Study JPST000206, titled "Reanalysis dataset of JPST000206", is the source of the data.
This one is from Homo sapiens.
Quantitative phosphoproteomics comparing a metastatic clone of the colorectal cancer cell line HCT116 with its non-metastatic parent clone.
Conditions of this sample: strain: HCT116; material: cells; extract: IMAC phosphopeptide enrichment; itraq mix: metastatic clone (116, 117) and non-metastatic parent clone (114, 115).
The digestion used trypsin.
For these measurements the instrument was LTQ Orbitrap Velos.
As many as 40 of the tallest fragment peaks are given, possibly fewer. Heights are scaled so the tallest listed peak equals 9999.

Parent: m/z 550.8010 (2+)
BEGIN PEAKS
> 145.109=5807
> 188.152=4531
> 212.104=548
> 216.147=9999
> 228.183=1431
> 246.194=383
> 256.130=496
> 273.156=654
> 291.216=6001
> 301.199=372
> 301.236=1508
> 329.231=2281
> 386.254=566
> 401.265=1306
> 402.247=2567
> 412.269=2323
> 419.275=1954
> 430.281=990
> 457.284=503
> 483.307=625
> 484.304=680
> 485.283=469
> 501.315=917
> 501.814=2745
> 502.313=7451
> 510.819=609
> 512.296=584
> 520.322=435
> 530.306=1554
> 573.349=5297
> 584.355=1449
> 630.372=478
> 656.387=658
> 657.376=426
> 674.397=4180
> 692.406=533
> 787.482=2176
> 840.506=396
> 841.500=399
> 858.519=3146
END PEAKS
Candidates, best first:
1. [+144.1021]-ALGSGIS[+79.9663]K[+144.1021] (prob. 90%)
2. [+144.1021]-ALGS[+79.9663]GISK[+144.1021] (prob. 5%)
The site of the modification is ambiguous.
Mods: an iTRAQ 4-plex tag on the N-terminus, phosphorylation on S7 and an iTRAQ 4-plex tag on K8 | Formula: C39[13C]6H82N11[15N]2O16P | Monoisotopic mass: 1099.5882 Da | Error: -0.7 ppm | Cleavages seen: 5 of 7 | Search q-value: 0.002 | Source protein: Arf-GAP with Rho-GAP domain, ANK repeat and PH domain-containing protein 3 (ARAP3, Q8WWN8)
Identified fragments (top candidate):
mz,ion
291.216,y1
216.147,b1
329.231,b2
386.254,b3
530.306,b5
674.397,y6-H3PO4
787.482,y7-H3PO4
512.296,b5-H2O
188.152,a1
301.236,a2
502.313,a5
501.814,parent-H3PO4^2+
145.109,whole tag